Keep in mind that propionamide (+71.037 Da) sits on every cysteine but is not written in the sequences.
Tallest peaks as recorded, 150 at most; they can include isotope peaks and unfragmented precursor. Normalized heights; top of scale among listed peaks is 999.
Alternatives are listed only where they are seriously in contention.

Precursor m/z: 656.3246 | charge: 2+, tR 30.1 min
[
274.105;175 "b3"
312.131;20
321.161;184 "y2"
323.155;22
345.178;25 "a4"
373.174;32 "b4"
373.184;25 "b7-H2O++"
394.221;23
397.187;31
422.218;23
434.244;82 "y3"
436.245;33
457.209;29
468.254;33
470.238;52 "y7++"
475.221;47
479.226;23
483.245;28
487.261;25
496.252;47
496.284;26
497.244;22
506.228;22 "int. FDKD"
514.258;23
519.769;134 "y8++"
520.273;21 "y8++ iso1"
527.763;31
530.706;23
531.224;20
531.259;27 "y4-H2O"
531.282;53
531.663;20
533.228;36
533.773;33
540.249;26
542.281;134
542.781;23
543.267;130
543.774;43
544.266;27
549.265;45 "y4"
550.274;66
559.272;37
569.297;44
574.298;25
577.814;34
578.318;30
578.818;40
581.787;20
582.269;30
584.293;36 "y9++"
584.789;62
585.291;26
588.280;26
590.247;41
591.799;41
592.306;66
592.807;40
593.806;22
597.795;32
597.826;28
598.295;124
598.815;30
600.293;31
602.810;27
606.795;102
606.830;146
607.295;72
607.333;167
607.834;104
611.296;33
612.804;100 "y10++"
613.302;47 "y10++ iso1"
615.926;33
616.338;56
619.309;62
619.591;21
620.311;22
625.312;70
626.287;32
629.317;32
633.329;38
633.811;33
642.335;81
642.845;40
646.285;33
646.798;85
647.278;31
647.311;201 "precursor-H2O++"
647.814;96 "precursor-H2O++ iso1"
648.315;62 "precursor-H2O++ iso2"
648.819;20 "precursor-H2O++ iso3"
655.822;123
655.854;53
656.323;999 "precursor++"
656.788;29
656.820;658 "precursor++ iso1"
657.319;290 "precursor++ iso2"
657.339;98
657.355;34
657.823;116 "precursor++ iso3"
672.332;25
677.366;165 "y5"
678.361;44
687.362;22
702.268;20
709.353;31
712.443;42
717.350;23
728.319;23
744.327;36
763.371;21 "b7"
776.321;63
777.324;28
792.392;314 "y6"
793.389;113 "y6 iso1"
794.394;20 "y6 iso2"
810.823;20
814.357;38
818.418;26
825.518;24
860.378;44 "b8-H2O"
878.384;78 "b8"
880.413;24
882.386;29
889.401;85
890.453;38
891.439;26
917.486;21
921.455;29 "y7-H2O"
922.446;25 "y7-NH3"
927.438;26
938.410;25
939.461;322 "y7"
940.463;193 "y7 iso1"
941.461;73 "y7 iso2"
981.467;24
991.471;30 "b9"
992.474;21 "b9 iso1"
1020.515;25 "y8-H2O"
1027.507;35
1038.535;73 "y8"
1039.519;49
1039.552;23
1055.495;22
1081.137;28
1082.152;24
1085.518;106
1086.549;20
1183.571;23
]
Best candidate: SGEVFDKDLCK, probability 99%
Mods: only the fixed ones
Calculated monoisotopic mass: 1310.6177 Da
Precursor mass error: +12.9 ppm
Matched intensity: 52%
From protein: Disheveled-associated activator of morphogenesis 2 (DAAM2, Q86T65)
Protein positions: 1032-1042
Taxon: Homo sapiens
Order not fixed by the main ion series: C10-K11

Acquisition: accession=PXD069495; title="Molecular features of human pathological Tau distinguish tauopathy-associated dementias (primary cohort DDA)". Sampled organism(s): Homo sapiens. Recorded for this sample: material: cerebral cortex; clinical group: Alzheimer disease; extract: sarkosyl-insoluble fraction. The protease here was trypsin. Tandem mass spectra were obtained on timsTOF Pro.